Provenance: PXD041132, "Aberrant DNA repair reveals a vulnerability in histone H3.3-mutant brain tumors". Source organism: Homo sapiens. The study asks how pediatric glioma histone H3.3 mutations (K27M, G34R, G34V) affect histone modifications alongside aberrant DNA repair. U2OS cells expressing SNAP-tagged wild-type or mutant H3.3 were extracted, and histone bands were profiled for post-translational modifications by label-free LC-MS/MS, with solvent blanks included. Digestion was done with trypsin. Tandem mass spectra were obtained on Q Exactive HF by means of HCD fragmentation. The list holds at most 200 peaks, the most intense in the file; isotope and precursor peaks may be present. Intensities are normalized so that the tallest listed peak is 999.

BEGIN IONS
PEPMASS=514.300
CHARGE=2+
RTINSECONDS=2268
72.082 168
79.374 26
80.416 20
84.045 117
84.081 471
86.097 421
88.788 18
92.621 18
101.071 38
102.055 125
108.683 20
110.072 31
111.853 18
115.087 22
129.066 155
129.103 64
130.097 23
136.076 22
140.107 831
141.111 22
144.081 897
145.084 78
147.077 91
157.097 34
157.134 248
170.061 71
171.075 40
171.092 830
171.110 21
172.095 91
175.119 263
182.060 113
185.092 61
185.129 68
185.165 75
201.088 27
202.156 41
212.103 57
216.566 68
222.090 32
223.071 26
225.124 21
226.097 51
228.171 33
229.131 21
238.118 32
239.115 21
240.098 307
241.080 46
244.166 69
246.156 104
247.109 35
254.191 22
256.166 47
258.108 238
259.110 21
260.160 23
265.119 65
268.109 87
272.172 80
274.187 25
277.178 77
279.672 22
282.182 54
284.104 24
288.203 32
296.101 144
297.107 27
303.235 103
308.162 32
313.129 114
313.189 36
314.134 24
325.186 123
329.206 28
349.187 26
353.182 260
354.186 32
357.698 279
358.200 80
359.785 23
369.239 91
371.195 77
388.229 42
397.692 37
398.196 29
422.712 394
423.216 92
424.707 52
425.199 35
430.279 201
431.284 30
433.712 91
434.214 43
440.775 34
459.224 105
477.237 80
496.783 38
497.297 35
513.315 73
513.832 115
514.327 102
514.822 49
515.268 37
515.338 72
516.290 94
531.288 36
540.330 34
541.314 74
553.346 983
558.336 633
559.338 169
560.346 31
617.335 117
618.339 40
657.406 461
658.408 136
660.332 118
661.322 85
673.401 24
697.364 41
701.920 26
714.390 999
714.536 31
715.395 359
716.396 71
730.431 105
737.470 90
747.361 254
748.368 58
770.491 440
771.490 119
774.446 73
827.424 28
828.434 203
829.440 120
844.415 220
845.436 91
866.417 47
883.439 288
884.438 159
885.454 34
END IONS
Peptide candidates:
1) EQLVQK[Propionyl]AR (90%)
PTMs: propionylation on K6
Molecular formula: C44H78N14O14
Share of listed intensity explained: 26%
Backbone bonds with an ion: 6 of 7
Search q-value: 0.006
Protein match: 14-3-3 protein gamma (YWHAG, P61981)
Species: Homo sapiens
Residues whose order the peaks leave open: E1-Q2
Annotated peaks:
175.119: y1
246.156: y2
430.279: y3
558.336: y4
279.672: y4²⁺
657.406: y5
329.206: y5²⁺
770.491: y6
258.108: b2
371.195: b3
229.131: y2-NH3
540.330: y4-H2O
541.314: y4-NH3
240.098: b2-H2O
241.080: b2-NH3
353.182: b3-H2O
102.055: a1
72.082: imm. V
84.045: imm. E-H2O
86.097: imm. L/I
101.071: imm. Q
259.110: b2 13C
354.186: b3-H2O 13C
431.284: y3 13C
559.338: y4 13C
560.346: y4 13C2
658.408: y5 13C
771.490: y6 13C